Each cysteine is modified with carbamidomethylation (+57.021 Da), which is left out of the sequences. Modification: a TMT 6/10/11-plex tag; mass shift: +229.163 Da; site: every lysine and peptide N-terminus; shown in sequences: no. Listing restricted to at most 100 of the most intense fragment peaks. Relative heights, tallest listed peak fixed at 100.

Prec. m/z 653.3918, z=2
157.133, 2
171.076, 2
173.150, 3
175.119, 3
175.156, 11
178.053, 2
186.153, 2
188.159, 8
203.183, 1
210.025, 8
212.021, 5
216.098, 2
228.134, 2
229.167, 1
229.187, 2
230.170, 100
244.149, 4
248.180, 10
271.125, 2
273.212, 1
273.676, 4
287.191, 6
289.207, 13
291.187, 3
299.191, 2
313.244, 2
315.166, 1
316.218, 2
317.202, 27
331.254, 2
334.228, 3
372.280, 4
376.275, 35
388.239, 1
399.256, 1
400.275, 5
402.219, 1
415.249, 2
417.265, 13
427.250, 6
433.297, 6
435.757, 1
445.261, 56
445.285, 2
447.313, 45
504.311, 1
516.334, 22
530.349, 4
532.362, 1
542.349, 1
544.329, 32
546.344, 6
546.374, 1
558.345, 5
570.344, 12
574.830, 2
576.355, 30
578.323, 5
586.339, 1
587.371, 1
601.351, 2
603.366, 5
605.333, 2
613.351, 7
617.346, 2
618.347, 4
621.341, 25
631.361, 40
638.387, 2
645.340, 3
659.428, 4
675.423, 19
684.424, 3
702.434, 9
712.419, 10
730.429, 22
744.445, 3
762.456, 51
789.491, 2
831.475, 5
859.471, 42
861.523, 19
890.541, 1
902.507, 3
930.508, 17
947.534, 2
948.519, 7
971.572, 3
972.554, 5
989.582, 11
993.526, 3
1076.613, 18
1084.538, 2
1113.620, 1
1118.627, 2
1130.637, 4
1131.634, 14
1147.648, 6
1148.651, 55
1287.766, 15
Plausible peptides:
* SQVSVEAK | 99%
Mods: only the fixed ones; Elemental formula: C51[13C]8H102N12[15N]2O18; Calculated monoisotopic mass: 1304.7706 Da; Mass error: -1.2 ppm; Backbone bonds with an ion: 7 of 7
Fragment matches:
230.17,cleaved tag
445.26,b2
762.46,y5
447.31,y2
859.47,b6
631.36,b4
376.28,y1
544.33,b3
576.36,y3
317.20,b1
730.43,b5
516.33,a3
675.42,y4
861.52,y6
930.51,b7
417.27,a2
289.21,a1
989.58,y7
712.42,b5-H2O
702.43,a5
613.35,b4-H2O
427.25,b2-H2O
558.35,y3-H2O
972.55,y7-NH3
831.48,a6
603.37,a4
744.45,y5-H2O
971.57,y7-H2O
228.13,QV internal
315.17,QVS internal

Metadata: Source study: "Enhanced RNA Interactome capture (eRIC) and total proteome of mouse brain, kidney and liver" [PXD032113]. In terms of species, the sample is from Mus musculus. Experimental condition: strain: C57BL/6J; genotype: wild type. Cleaved with trypsin. MS/MS acquired on Orbitrap Fusion Lumos.